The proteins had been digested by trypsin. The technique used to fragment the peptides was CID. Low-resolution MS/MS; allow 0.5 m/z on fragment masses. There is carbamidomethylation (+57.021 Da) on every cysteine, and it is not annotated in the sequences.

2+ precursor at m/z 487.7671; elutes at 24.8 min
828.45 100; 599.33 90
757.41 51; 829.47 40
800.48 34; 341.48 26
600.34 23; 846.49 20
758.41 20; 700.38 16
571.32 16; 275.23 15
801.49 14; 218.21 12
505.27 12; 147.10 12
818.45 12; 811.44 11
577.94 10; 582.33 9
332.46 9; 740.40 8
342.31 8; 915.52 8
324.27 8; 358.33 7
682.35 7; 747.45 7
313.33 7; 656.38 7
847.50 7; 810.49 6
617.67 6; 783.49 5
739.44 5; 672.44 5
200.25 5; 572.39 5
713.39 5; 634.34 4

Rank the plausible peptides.
RALEETGAK, probability 99%

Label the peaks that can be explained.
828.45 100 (b8+); 599.33 90 (b5+)
757.41 51 (b7+); 829.47 40 (b8+ 13C)
800.48 34 (a8+ or y8-H2O+); 341.48 26 (n/a)
600.34 23 (b5+ 13C); 846.49 20 (n/a)
758.41 20 (b7+ 13C); 700.38 16 (b6+)
571.32 16 (a5+); 275.23 15 (y3+)
801.49 14 (n/a); 218.21 12 (y2+)
505.27 12 (y5+); 147.10 12 (y1+)
818.45 12 (y8+); 811.44 11 (b8-NH3+)
577.94 10 (n/a); 582.33 9 (b5-NH3+)
332.46 9 (n/a); 740.40 8 (b7-NH3+)
342.31 8 (n/a); 915.52 8 (n/a)
324.27 8 (b3-NH3+); 358.33 7 (y4-H2O+)
682.35 7 (b6-H2O+); 747.45 7 (y7+)
313.33 7 (a3+); 656.38 7 (n/a)
847.50 7 (n/a); 810.49 6 (b8-H2O+)
617.67 6 (n/a); 783.49 5 (n/a)
739.44 5 (b7-H2O+); 672.44 5 (a6+)
200.25 5 (n/a); 572.39 5 (n/a)
713.39 5 (n/a); 634.34 4 (y6+)

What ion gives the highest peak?
The ion b8+ accounts for m/z 828.45: the first 8 residues (RALEETGA), charge 1+.

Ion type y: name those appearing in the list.
y1, y2, y3, y5, y6, y7 and y8.

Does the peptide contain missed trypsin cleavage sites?
1 altogether: after R1.